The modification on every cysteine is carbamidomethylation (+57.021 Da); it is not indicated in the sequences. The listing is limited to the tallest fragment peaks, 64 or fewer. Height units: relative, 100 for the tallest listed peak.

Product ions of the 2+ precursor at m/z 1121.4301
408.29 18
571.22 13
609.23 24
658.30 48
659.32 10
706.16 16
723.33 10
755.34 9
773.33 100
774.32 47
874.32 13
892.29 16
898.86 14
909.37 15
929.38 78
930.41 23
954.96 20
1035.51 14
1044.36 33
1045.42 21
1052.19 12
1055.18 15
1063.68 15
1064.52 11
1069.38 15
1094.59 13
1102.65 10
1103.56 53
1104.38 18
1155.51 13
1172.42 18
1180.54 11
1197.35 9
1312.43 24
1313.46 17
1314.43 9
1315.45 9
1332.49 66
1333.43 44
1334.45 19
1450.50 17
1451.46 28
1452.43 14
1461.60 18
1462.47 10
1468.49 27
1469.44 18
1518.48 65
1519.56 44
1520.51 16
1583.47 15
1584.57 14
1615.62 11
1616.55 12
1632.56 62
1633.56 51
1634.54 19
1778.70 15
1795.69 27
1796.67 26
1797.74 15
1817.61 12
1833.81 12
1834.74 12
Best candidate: DGCLYNGECQDGVDSYTCK via the M+1 peak
Posterior probability: 85%
Competing matches: DGCLYNGECEDGVDSYTCK (prob. 5%)
The fragments do not clearly separate these candidates.
Monoisotopic mass: 2239.8456 Da
Intensity explained: 78%
Bond coverage: 14 of 18
Residues the ladder does not order: G2-C3, G12-V13, T17-K19
Matched peaks, assuming the first: 408.29 [y3], 571.22 [y4], 609.23 [b5], 658.30 [y5], 659.32 [y5 M+1], 706.16 [b6-NH3], 723.33 [b6], 755.34 [y6-H2O], 773.33 [y6], 774.32 [y6 M+1], 892.29 [b8-NH3], 909.37 [b8], 929.38 [y8], 930.41 [y8 M+1], 954.96 [y16 2+], 1044.36 [y9], 1045.42 [y9 M+1], 1063.68 [y18 2+], 1069.38 [b9], 1172.42 [y10], 1197.35 [b10], 1312.43 [b11], 1313.46 [b11 M+1], 1315.45 [y11-NH3], 1332.49 [y11], 1333.43 [y11 M+1], 1450.50 [b13-H2O], 1451.46 [b13-NH3], 1452.43 [b13-NH3 M+1], 1461.60 [y12], 1462.47 [y12 M+1], 1468.49 [b13], 1469.44 [b13 M+1], 1518.48 [y13], 1519.56 [y13 M+1], 1583.47 [b14], 1584.57 [b14 M+1], 1615.62 [y14-NH3], 1616.55 [y14-NH3 M+1], 1632.56 [y14], 1633.56 [y14 M+1], 1795.69 [y15], 1796.67 [y15 M+1]

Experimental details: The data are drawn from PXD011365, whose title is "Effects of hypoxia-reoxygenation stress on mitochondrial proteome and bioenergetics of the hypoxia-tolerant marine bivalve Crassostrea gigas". Organism: Magallana gigas. Sample conditions: material: gill mitochondria; extract: phosphoprotein-enriched mitochondrial proteins. Digestion of the proteins employed trypsin. MS2 resolution: low (0.5 m/z tolerance).